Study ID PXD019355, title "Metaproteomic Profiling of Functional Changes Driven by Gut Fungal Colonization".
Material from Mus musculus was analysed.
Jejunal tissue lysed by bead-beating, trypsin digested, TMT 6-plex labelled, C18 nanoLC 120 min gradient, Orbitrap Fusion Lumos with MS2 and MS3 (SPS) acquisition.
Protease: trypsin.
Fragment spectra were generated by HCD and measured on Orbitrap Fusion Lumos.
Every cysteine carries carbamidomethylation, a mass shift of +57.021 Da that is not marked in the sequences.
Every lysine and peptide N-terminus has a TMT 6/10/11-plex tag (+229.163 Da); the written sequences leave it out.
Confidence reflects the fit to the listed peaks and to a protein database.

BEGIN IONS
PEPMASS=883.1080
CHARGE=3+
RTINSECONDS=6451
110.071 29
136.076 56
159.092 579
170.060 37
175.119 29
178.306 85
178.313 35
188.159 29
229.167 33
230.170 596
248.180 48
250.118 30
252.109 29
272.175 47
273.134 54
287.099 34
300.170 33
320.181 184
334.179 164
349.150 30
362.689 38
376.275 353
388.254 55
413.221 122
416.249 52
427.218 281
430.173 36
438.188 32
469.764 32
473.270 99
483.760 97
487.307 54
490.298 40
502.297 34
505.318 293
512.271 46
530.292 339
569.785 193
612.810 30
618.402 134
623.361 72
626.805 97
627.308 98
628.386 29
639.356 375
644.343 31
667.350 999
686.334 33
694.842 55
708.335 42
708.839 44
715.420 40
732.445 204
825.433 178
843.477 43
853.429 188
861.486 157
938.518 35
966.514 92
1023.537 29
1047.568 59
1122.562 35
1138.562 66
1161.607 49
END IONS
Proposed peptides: {"WGGHWLGDNYANWENLEK": "99%"}
Monoisotopic mass: 2646.3021 Da
Cleavages seen: 17 of 17
Organism: Mus musculus
Neutral mass: 2646.302 Da
Order taken from the database: none
Peak assignments: b4 = 667.350, tag ion = 230.170, W immonium = 159.092, a4 = 639.356, y1 = 376.275, b3 = 530.292, y2 = 505.318, b5++ = 427.218, y4 = 732.445, b8++ = 569.785, b5 = 853.429, a5 = 825.433, b4++ = 334.179, y5 = 861.486, y3 = 618.402, b2 = 473.270, b9++ 13C = 627.308, b9++ = 626.805, b6++ = 483.760, b6 = 966.514, b8 = 1138.562, y6 = 1047.568, Y immonium = 136.076, a1 = 388.254, y2-H2O = 487.307, b1 = 416.249, y7 = 1161.607, int(WL-CO) = 272.175, b7++ = 512.271, b10++ 13C = 708.839, y5-H2O = 843.477, b10++ = 708.335, y4-NH3 = 715.420, int(NWE) = 430.173, a6 = 938.518, int(GDN) = 287.099, a3 = 502.297, int(WL) = 300.170, int(GGHW) = 438.188, int(NYA) = 349.150, int(GGH) = 252.109, H immonium = 110.071, b7 = 1023.537